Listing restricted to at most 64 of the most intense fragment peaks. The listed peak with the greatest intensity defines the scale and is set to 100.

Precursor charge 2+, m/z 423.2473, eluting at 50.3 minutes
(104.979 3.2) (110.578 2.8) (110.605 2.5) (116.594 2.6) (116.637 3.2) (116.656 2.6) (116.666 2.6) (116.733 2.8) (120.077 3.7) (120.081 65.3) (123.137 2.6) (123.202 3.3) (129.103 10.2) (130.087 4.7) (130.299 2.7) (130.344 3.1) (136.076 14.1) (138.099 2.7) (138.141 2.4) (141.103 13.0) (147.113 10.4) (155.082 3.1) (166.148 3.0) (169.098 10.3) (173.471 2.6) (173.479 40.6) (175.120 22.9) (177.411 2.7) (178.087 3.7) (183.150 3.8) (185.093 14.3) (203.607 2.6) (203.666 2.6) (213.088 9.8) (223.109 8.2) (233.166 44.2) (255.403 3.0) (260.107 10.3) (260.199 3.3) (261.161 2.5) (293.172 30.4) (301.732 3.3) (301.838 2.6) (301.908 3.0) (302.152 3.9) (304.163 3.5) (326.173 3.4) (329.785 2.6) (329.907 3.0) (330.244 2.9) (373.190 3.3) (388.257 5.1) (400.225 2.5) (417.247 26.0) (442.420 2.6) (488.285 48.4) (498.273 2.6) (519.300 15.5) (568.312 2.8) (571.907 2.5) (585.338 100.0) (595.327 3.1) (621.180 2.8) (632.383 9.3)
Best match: FLPALER
How sure: 0.98
Other contenders: none close
Molecular formula: C40H64N10O10
Monoisotopic mass: 844.4807 Da
Error: -0.8 ppm
Explained intensity: 58%
Cleavages seen: 5 of 6
Protein match: Glycine--tRNA ligase beta subunit (glyS, Q72AU3)
Observed mass: 844.480 Da
Interpreted peaks:
| m/z | ion |
|---|---|
| 120.081 | F immonium |
| 141.103 | int(PA-CO) |
| 169.098 | int(PA) |
| 175.120 | y1 |
| 233.166 | a2 |
| 261.161 | b2 |
| 293.172 | y5^2+ |
| 304.163 | y2 |
| 400.225 | y3-NH3 |
| 417.247 | y3 |
| 488.285 | y4 |
| 568.312 | y5-NH3 |
| 585.338 | y5 |

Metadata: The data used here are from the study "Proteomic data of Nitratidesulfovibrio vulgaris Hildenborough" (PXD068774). Organism: Nitratidesulfovibrio vulgaris str. Hildenborough. The sample: strain: Hildenborough DSM 644; material: whole cell pellet; treatment: no sulfamethoxazole; dose: 0 µM; medium: hydrogen, acetate, sulfate; time: day 31, late stationary phase; extract: tryptic digest of crude extract. Digestion: trypsin. Fragmentation: HCD; instrument: Orbitrap Fusion.